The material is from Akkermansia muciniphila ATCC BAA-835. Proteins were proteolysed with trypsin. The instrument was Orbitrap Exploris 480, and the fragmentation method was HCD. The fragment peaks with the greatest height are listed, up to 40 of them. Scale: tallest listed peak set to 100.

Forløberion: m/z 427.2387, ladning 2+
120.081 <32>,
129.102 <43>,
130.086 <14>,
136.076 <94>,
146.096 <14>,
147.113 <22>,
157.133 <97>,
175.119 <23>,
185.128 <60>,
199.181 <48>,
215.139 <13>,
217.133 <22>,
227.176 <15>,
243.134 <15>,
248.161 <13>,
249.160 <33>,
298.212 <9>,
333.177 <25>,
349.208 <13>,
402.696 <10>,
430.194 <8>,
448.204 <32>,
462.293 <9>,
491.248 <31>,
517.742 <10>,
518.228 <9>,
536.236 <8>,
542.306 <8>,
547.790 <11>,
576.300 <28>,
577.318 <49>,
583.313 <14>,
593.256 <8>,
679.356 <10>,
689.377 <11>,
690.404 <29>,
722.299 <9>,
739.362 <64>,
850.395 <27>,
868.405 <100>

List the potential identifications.
YLDLTTK
Confidence: 99%

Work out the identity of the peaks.
147.113: y1; 248.161: y2; 349.208: y3; 462.293: y4; 577.318: y5; 690.404: y6; 129.102: y1-H2O; 130.086: y1-NH3; 249.160: a2; 136.076: imm. Y
Looks chimeric with: IALIEYKDGEK, charge 3, m/z 426.90; its peaks: 185.128: b2; 298.212: b3; 333.177: y3; 448.204: y4; 576.300: y5; 739.362: y6; 868.405: y7